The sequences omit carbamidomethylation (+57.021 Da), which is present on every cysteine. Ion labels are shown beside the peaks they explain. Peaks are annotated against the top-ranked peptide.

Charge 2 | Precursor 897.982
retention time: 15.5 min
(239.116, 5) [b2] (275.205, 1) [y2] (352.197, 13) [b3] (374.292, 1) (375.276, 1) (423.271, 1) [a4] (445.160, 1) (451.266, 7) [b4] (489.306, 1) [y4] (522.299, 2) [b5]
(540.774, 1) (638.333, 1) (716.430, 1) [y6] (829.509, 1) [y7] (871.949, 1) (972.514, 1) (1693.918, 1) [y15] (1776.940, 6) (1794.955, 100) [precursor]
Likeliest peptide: THLVADVDDINIDVKK
Est. probability: 0.99
Chemical formula: C78H131N21O27
Share of listed intensity explained: 91%
Organism: Akkermansia muciniphila
Measured neutral mass: 1793.949 Da

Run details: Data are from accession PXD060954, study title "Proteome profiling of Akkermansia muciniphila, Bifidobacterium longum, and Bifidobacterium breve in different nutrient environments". The sample was sourced from Akkermansia muciniphila ATCC BAA-835. Sample details: strain: ATCC BAA-835; treatment: monoculture; medium: BHI base medium; material: cell pellet; time: 24 h. The proteins had been digested by trypsin. The instrument in this experiment was timsTOF Pro.